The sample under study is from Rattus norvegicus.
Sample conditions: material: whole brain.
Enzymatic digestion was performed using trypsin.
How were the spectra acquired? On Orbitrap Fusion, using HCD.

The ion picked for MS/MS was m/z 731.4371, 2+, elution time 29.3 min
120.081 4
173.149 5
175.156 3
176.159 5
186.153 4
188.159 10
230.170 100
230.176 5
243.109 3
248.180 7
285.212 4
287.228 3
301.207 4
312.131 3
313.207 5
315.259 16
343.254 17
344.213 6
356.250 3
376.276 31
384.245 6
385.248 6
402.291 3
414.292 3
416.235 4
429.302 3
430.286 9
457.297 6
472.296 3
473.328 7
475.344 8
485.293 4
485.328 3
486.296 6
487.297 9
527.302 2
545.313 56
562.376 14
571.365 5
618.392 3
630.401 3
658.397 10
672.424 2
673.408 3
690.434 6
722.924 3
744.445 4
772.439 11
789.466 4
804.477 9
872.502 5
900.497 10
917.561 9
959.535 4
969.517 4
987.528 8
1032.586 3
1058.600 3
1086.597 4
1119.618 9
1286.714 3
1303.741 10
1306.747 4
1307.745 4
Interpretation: [TMT6plex]-LSDINQSVK[TMT6plex] (confidence 99%)
Modifications: a TMT 6/10/11-plex tag on the N-terminus and a TMT 6/10/11-plex tag on K9; Calculated monoisotopic mass: 1460.8604 Da; Mass error: -0.5 ppm; Bond coverage: 8 of 8; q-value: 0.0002; Observed mass: 1460.860 Da; Residues the ladder does not order: none
Peak labels: 230.170 cleaved tag, 545.313 b3, 376.276 y1, 343.254 b1, 315.259 a1, 562.376 y3, 772.439 b5, 900.497 b6, 658.397 b4, 430.286 b2, 804.477 y5, 917.561 y6, 1119.618 y8, 475.344 y2, 987.528 b7, 690.434 y4, 872.502 a6, 969.517 b7-18, 959.535 a7, 1086.597 b8, 744.445 a5, 673.408 y4-17, 1058.600 a8, 1032.586 y7, 402.291 a2, 630.401 a4, 722.924 precursor-17(2+), 243.109 NQ internal, 672.424 y4-18, 527.302 b3-18